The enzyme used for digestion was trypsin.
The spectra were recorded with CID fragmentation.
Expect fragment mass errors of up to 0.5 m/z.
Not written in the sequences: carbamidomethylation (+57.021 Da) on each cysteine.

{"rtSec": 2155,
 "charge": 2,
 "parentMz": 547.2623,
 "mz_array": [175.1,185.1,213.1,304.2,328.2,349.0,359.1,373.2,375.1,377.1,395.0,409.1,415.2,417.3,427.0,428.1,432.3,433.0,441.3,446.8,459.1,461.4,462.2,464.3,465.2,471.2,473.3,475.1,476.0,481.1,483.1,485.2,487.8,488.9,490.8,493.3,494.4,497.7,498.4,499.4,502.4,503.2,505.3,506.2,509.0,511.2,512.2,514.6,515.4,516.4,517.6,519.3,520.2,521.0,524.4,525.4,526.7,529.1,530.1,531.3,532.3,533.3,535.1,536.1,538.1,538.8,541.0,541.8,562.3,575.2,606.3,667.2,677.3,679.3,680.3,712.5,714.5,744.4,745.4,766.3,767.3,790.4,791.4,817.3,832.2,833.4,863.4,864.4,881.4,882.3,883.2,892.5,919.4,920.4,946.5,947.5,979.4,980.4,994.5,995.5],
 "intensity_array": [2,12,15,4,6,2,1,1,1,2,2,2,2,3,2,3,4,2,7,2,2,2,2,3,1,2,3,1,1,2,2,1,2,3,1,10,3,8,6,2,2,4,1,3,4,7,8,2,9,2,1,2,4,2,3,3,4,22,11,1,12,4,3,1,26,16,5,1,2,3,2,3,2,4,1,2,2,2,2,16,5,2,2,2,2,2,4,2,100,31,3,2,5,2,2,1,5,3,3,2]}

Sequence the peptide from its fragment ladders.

The neutral mass of the precursor (m/z 547.2623, 2+) is 1092.510 Da.

y series, read from the C-terminus, beginning at water plus a proton (19.018):
y1 175.1: +156.1 = R
y2 304.2: +129.1 = E
y3 417.3: +113.1 = L/I
y4 532.3: +115.0 = D
y5 679.3: +147.0 = possibly F, or M(+15.99)
y6 766.3: +87.0 = S
y7 881.4: +115.1 = D
y8 994.5: +113.1 = L/I
Delta (MH+ - last y): 99.0 = V

b ions: N-terminus first, starting mass one proton (1.007):
b2 213.1: +212.1 = a gap that may be D + P, or L/I + V (this step gives no order)
b3 328.2: +115.1 = D
b4 415.2: +87.0 = S
b6 677.3: +262.1 = a gap that may be D + F, or D + M(+15.99), or M + M, or V + Y (this step gives no order)
b7 790.4: +113.1 = L/I
b8 919.4: +129.0 = E
Delta mass, final b ion to full peptide (MH+ minus water): 156.1 = R

Reading, N- to C-terminus: VLDS(147.0 Da)DLER (unresolved stretches are given as masses). L = Leu or Ile.

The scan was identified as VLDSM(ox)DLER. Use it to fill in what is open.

M(ox) accounts for the 147.0 gap (calc. 147.035).
Peptide mass: 1092.512 Da (calculated).

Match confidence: firm, 99%
Labelled peaks: 881.4 (y7), 882.3 (y7 iso1), 538.1 (p-H2O++), 766.3 (y6), 213.1 (b2), 185.1 (a2), 532.3 (y4), 497.7 (y8++), 328.2 (b3), 767.3 (y6 iso1), 919.4 (b8), 863.4 (y7-H2O), 679.3 (y5), 533.3 (y4 iso1), 304.2 (y2), 417.3 (y3), 994.5 (y8), 415.2 (b4), 677.3 (b6), 790.4 (b7), 175.1 (y1), 995.5 (y8 iso1), 920.4 (b8 iso1), 680.3 (y5 iso1)